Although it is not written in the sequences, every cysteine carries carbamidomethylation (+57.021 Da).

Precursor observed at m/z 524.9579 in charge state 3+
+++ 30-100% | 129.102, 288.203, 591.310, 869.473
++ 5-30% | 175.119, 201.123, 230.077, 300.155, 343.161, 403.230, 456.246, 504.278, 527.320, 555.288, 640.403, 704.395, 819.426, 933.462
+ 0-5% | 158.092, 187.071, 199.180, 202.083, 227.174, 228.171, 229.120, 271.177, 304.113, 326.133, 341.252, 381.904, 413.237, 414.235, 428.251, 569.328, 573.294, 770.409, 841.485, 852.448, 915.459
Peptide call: VKGELINDLSTDLR (prob. 0.98)
PTMs: none
Elemental formula: C67H117N19O24
Monoisotopic mass: 1571.8519 Da
Precursor mass error: -0.0 ppm
Intensity explained: 89%
Cleavages seen: 11 of 13
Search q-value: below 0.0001
Protein: Putative FeS assembly ATPase SufC (sufC, A0A060HL39)
Residues: 64-77
Species: Nitrososphaera viennensis
Measured neutral mass: 1571.852 Da
Order not fixed by the main ion series: V1-K2, G3-E4
Peak assignments:
y1 +R: 175.12
y2 +L: 288.20
y3 +D: 403.23
y4 +T: 504.28
y5 +S: 591.31
y6 +L: 704.40
y7 +D: 819.43
y8 +N: 933.46
b2 +VK: 228.17
b4 +GE: 414.24
b5 +L: 527.32
b6 +I: 640.40
b8 +ND: 869.47
y1-NH3: 158.09
y2-NH3: 271.18
y5-H2O: 573.29
y8-H2O: 915.46
b8-NH3: 852.45
int(GE): 187.07
int(LI-CO): 199.18
int(LS): 201.12
int(ND-CO): 202.08
int(LI): 227.17
int(DL): 229.12
int(ND): 230.08
int(GEL): 300.16
int(STD): 304.11
int(IND): 343.16
int(GELI): 413.24
int(KGEL): 428.25
int(LIND): 456.25

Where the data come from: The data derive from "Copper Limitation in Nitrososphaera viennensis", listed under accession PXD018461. Material from Nitrososphaera viennensis EN76 was analysed. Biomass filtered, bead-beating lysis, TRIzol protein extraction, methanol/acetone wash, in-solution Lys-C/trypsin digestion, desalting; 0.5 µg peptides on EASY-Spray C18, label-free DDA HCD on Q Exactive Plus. Protease for the digest: trypsin. The experiment used Q Exactive Plus as its mass spectrometer. Fragment m/z values are singly charged equivalents where a charge could be assigned, and as recorded otherwise.